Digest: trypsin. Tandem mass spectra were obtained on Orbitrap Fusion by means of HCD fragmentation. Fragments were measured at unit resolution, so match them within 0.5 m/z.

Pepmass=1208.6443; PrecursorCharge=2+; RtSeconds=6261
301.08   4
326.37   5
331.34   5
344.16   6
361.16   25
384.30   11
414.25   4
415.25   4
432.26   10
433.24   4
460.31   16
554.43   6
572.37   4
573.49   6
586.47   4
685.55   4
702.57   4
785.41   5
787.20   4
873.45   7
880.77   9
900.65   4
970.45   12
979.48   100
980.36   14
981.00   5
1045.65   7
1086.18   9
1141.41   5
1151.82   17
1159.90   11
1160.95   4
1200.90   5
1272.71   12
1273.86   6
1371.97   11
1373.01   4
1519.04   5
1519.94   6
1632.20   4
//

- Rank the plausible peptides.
  DMGGVPDLLFVIDTNKEQLAIK
Chance of being right: 0.99
Runners-up: none

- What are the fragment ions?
  y17++ 979.48
b4+ 361.16
b5+ 460.31
y11+ 1272.71
y17-H2O++ 970.45
y12+ 1371.97
y10+ 1159.90
a5+ 432.26
b9-H2O+ 880.77
b10+ 1045.65
y15++ 873.45
y11+ isotope 1273.86
b4-NH3+ 344.16
y13+ isotope 1519.94
y5-H2O+ 554.43
b8+ 785.41
y3+ 331.34
y13+ 1519.04
y14+ 1632.20
y10+ isotope 1160.95
y5+ 572.37
y12+ isotope 1373.01

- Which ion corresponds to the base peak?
  The ion y17++ gives the peak at m/z 979.48; it corresponds to the last 17 residues (PDLLFVIDTNKEQLAIK), charge 2+.